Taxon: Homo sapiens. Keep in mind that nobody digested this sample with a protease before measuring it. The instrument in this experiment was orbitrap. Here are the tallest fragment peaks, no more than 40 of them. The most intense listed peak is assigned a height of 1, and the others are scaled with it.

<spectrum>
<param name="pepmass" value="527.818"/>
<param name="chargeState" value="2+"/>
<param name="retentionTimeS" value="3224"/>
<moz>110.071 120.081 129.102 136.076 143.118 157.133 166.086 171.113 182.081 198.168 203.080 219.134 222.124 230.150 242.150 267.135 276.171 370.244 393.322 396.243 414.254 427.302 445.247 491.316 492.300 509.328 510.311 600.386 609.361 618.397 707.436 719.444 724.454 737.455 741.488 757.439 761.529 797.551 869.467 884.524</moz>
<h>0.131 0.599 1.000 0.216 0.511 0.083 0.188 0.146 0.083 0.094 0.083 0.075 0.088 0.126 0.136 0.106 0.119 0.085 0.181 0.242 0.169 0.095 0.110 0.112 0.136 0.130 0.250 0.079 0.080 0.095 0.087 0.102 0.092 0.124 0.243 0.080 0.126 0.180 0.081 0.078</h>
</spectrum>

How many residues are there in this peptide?
Residue count: 9.

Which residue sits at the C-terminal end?
F = phenylalanine.

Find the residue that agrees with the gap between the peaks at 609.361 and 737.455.
Measured gap 128.094 versus residue mass 128.095: a match to lysine (K).

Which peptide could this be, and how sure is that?
- AVFKTKLTF, high, 99%

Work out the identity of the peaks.
y1+ 166.09 | y2+ 267.14 | y5+ 609.36 | y6+ 737.46 | y7+ 884.52 | y8++ 492.30 | b2+ 171.11 | y6-H2O+ 719.44 | a2+ 143.12 | imm(F) 120.08

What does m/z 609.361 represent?
At m/z 609.361 the ion is y5+, which denotes the last 5 residues (TKLTF), charge 1+.

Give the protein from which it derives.
RNA polymerase-associated protein LEO1 (LEO1, Q8WVC0), residues 483 to 491.

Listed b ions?
b2.